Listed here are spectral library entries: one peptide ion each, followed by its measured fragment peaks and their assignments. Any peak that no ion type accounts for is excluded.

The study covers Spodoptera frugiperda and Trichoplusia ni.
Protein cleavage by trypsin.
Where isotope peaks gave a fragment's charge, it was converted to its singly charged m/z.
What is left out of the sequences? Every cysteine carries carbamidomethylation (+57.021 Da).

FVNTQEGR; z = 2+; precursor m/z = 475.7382
  MZ:120.08 intensity:39 assignment:Imm-F
  MZ:219.15 intensity:44 assignment:a2
  MZ:247.14 intensity:18 assignment:b2
  MZ:361.18 intensity:7 assignment:b3
  MZ:489.24 intensity:6 assignment:y4
  MZ:590.29 intensity:16 assignment:b5
  MZ:686.33 intensity:8 assignment:y6-H2O
  MZ:687.31 intensity:16 assignment:y6-NH3
  MZ:704.33 intensity:100 assignment:y6
  MZ:803.40 intensity:8 assignment:y7
Estimated probability: 0.99

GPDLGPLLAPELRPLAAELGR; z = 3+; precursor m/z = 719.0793
  MZ:127.09 intensity:4 assignment:a2
  MZ:155.08 intensity:4 assignment:b2
  MZ:175.12 intensity:1 assignment:y1
  MZ:183.15 intensity:1 assignment:internal-PL-CO
  MZ:211.14 intensity:2 assignment:internal-PL
  MZ:213.09 intensity:3 assignment:internal-PD
  MZ:270.11 intensity:24 assignment:b3
  MZ:326.17 intensity:1 assignment:internal-PDL
  MZ:345.23 intensity:2 assignment:y3
  MZ:355.20 intensity:5 assignment:a4
  MZ:383.19 intensity:1 assignment:b4
  MZ:412.22 intensity:4 assignment:a5
  MZ:440.22 intensity:1 assignment:b5
  MZ:652.88 intensity:1 assignment:y12-NH3^2+
  MZ:826.49 intensity:1 assignment:y8
  MZ:1095.67 intensity:7 assignment:y10
  MZ:1304.72 intensity:3 assignment:y12-NH3
  MZ:1321.76 intensity:13 assignment:y12
  MZ:1392.80 intensity:24 assignment:y13
  MZ:1505.89 intensity:13 assignment:y14
  MZ:1716.02 intensity:82 assignment:y16
  MZ:1773.04 intensity:100 assignment:y17
  MZ:1886.12 intensity:16 assignment:y18
  MZ:2001.15 intensity:9 assignment:y19
Estimated probability: 0.99